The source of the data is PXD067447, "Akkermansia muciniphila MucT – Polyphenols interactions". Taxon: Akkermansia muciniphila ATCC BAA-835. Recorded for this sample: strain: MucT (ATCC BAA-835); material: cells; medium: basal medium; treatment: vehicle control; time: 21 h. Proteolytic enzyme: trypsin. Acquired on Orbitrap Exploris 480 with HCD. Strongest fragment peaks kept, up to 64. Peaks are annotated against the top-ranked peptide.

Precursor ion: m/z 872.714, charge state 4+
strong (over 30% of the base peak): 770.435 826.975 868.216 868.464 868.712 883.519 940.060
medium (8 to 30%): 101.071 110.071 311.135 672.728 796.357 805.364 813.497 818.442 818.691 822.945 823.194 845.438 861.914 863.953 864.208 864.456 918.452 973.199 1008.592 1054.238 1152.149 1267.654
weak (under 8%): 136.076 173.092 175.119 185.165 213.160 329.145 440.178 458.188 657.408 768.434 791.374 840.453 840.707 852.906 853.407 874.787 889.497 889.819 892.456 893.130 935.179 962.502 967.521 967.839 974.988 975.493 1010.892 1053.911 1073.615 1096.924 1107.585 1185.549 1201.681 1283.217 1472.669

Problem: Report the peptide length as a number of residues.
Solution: Residues: 32.

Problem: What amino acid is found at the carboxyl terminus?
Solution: Arginine, written R.

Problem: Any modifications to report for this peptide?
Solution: Modifications to report: none.

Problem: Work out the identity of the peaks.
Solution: y1 (175.119), y6 (657.408), y8 (813.497), y15++ (770.435), y16++ (826.975), y17++ (883.519), y18++ (940.060), y19++ (1008.592), y19+++ (672.728), y22++ (1152.149), y22+++ (768.434), y23++ (1201.681), y24++ (1283.217), y25+++ (889.497), y26+++ (935.179), y27+++ (973.199), y28+++ (1010.892), y29+++ (1053.911), y31++++ (840.453), b3 (329.145), b4 (458.188), b10 (1185.549), b13 (1472.669), b14++ (805.364), b15++ (861.914), b16++ (918.452), b17++ (974.988), b24+++ (892.456), y10-H2O (967.521), b3-H2O (311.135), b4-H2O (440.178), b14-H2O++ (796.357), b15-H2O++ (852.906), b15-NH3++ (853.407), b20-H2O++ (1107.585), a2 (173.092), prec-H2O++++ (868.216), prec-NH3++++ (868.464), Q immonium (101.071), H immonium (110.071), Y immonium (136.076), y31++++ iso1 (840.707), prec-NH3++++ iso1 (868.712), b17++ iso1 (975.493), y29+++ iso1 (1054.238)

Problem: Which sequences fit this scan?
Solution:
#1 EAQELNHTYVGTEHLLLGLIRDGDGVAGQILR [confident, 99%]